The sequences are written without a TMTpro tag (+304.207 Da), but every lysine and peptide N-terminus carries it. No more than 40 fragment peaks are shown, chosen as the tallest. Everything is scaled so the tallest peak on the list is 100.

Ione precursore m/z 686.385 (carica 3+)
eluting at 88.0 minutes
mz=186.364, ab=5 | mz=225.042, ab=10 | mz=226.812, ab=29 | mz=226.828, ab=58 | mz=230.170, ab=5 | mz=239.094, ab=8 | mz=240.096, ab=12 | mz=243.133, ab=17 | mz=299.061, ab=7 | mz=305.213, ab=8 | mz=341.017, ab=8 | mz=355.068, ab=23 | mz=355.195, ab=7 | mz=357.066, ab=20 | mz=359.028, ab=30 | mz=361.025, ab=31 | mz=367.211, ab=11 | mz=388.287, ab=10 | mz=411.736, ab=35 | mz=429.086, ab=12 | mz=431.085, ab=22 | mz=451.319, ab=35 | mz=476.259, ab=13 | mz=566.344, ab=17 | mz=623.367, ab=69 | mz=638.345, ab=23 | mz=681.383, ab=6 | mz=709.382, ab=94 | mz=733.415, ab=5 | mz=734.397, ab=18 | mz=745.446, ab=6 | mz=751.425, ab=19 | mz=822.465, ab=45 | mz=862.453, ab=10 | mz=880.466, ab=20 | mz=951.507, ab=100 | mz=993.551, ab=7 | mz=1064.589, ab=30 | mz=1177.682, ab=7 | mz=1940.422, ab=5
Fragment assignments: 451.319 is y1, 566.344 is y2, 623.367 is y3, 751.425 is y4, 880.466 is y5, 993.551 is y6, 638.345 is b3, 709.382 is b4, 822.465 is b5, 951.507 is b6, 1064.589 is b7, 1177.682 is b8, 733.415 is y4-18, 734.397 is y4-17, 367.211 is y4-18(2+), 862.453 is y5-18, 681.383 is a4, 243.133 is internal IE, 305.213 is cleaved tag
Best hit: FGEAIELLEQGDK, probability 0.99
Modifications: only the fixed ones
Monoisotopic mass: 2056.1338 Da
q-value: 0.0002

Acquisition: Peptides were produced with trypsin as the protease. Which instrument? Orbitrap Fusion Lumos.